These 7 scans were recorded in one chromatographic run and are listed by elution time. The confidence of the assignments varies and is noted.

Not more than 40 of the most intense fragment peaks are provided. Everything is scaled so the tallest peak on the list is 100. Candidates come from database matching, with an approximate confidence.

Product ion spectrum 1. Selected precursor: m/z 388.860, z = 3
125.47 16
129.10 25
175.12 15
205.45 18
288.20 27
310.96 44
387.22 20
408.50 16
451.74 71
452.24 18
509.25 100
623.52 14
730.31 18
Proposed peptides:
1. FDEAREELR, confident, 98%
Ions assigned: 175.12 y1 | 288.20 y2 | 387.22 y6++ | 451.74 y7++ | 509.25 y8++ | 730.31 b6-H2O

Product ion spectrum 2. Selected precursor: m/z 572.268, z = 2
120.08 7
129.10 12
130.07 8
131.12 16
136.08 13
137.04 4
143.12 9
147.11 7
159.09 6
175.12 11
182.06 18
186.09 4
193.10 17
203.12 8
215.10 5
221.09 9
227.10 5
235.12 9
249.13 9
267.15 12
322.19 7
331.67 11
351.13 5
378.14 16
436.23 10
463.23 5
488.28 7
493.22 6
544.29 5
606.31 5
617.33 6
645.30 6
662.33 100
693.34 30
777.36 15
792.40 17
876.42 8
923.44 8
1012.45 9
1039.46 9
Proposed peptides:
1. GYMVSIC(+57.02)TGR, confident, 98%
Ions assigned: 136.08 immonium Y | 175.12 y1 | 193.10 a2 | 221.09 b2 | 493.22 y4 | 606.31 y5 | 693.34 y6 | 792.40 y7 | 923.44 y8

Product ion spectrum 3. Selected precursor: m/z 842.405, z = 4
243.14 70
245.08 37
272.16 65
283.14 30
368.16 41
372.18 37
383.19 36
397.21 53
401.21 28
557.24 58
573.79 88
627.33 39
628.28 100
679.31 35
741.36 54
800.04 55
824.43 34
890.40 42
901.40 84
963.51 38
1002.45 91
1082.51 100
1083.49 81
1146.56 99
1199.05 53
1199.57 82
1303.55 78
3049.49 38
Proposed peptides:
1. SALEELNNVFTNKEAQEESSPIGDHGTFFR, possible, 60%
Ions assigned: 272.16 b3 | 372.18 internal-LEE | 383.19 b4-H2O | 401.21 b4 | 573.79 y10++ | 627.33 y5 | 1146.56 y10 | 1199.05 y21++
Probable second peptide in the scan: LKLVTDYEFLGDETC(+57.02)IAC(+57.02)SYK [z=3] - 397.21 y3 | 557.24 y4 | 628.28 y5 | 741.36 y6 | 901.40 y7

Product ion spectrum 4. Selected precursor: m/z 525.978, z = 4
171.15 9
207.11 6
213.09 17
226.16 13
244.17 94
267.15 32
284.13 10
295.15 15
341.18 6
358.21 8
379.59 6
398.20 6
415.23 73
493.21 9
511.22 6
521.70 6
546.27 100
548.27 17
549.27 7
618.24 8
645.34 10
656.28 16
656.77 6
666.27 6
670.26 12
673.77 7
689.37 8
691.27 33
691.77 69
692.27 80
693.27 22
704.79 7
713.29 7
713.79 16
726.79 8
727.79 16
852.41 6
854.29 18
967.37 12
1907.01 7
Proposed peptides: not identified

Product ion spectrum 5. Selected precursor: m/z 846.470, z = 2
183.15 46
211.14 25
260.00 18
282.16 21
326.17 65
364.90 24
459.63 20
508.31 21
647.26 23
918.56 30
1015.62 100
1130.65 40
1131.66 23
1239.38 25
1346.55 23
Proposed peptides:
1. STYPIDPPLITFVTK, possible, 60%
Ions assigned: 326.17 internal-PID | 508.31 y9++ | 918.56 y8 | 1015.62 y9 | 1130.65 y10

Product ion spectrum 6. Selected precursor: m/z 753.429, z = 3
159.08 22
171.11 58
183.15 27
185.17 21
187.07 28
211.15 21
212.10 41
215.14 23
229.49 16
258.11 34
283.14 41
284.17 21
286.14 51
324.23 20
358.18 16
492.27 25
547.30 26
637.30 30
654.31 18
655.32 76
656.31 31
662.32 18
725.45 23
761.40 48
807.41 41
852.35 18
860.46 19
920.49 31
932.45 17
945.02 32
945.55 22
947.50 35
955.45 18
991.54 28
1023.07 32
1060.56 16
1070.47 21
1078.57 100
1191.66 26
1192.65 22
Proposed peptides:
1. LTGVAFRVPIGTVSVVDLVC(+57.02)R, probable, 90%
Ions assigned: 215.14 b2 | 547.30 y4 | 662.32 y5 | 761.40 y6 | 860.46 y7 | 947.50 y8
Probable second peptide in the scan: VADALTNAVAHVDDM(+15.99)PNALSALSDLHAHK [z=4] - 171.11 b2 | 284.17 y2 | 286.14 b3 | 492.27 y4 | 807.41 y7 | 920.49 y8

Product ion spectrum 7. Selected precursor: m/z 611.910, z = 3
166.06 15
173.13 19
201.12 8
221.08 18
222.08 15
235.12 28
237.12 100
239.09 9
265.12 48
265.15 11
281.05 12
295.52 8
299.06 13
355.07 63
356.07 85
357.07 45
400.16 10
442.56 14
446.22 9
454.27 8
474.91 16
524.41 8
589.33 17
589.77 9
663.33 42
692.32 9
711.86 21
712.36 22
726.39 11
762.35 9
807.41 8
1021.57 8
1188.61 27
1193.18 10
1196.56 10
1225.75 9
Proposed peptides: no reliable match

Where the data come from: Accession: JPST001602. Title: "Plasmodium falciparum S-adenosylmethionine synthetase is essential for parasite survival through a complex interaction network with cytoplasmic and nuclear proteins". Sample conditions: organism: Plasmodium falciparum; strain: NF54; extract: streptavidin pull-down of biotinylated proteins; method: nanoLC-MS/MS Orbitrap Exploris 480 DDA positive mode. Digestion protease: trypsin. Fragmentation method: HCD.